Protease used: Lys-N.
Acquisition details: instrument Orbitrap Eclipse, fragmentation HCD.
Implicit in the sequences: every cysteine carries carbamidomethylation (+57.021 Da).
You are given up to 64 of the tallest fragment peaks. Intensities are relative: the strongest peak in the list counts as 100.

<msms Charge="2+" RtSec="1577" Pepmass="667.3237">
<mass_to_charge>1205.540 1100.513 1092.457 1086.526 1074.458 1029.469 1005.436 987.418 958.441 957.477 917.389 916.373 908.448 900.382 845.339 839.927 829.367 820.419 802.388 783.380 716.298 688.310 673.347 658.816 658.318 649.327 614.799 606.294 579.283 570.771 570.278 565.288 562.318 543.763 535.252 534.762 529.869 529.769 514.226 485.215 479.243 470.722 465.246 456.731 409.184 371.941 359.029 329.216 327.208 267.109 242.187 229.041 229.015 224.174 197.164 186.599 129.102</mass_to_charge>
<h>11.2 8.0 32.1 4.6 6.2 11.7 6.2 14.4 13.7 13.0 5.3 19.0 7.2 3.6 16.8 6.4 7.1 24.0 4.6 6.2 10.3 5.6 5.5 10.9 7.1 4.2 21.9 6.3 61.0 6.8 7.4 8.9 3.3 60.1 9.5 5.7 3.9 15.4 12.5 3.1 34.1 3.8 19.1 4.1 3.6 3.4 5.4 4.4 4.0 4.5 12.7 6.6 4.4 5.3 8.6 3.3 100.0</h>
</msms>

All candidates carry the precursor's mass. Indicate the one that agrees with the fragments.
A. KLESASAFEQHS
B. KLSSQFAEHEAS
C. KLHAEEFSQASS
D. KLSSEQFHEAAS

Candidate D.

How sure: 0.99
Peak annotations:
* 224.17 = b2-H2O
* 242.19 = b2
* 267.11 = HE internal
* 329.22 = b3
* 409.18 = HEAA internal
* 479.24 = b8 2+
* 485.22 = FHEA internal
* 514.23 = y5
* 534.76 = b9-H2O 2+
* 535.25 = b9-NH3 2+
* 543.76 = b9 2+
* 570.28 = b10-H2O 2+
* 570.77 = b10-NH3 2+
* 579.28 = b10 2+
* 606.29 = b11-NH3 2+
* 614.80 = b11 2+
* 658.32 = parent-H2O 2+
* 658.82 = parent-NH3 2+
* 673.35 = b6
* 820.42 = b7
* 900.38 = y8-H2O
* 957.48 = b8
* 987.42 = y9-H2O
* 1005.44 = y9
* 1074.46 = y10-H2O
* 1086.53 = b9
* 1092.46 = y10
* 1205.54 = y11